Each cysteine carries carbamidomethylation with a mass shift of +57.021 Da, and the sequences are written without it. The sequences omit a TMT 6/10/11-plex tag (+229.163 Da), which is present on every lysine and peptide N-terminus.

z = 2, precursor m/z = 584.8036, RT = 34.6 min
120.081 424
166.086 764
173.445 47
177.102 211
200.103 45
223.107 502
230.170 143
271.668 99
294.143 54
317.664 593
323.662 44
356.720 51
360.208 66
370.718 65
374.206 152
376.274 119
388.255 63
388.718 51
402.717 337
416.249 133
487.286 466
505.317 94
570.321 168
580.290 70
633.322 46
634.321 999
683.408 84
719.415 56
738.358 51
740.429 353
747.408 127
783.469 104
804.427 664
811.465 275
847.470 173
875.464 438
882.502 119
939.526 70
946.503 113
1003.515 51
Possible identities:
* WAM[+15.9949]LGAAGF [0.99]
PTMs: oxidation on M3
Molecular formula: C52[13C]4H82N11[15N]O13S
Monoisotopic mass: 1167.5950 Da
Mass error: -2.0 ppm
Backbone bonds with an ion: 8 of 8
Cleavage: one end was not made by the enzyme
Residues whose order the peaks leave open: none
Ion assignments:
m/z 634.32: b3
m/z 166.09: y1
m/z 804.43: b5
m/z 223.11: y2
m/z 487.29: b2
m/z 875.46: b6
m/z 120.08: imm(F)
m/z 740.43: b5-CH4SO
m/z 811.47: b6-CH4SO
m/z 847.47: a6
m/z 570.32: b3-CH4SO
m/z 230.17: tag ion
m/z 416.25: b1
m/z 747.41: b4
m/z 882.50: b7-CH4SO
m/z 946.50: b7
m/z 683.41: b4-CH4SO
m/z 939.53: b8-CH4SO
m/z 388.26: a1
m/z 719.42: a4
m/z 294.14: y3
m/z 1003.52: b8
m/z 200.10: internal GAA

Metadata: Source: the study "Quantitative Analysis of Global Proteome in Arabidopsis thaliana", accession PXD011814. Sample species: Arabidopsis thaliana. Recorded for this sample: material: seedling. Enzyme: trypsin. Recorded with HCD fragmentation (instrument: Q Exactive).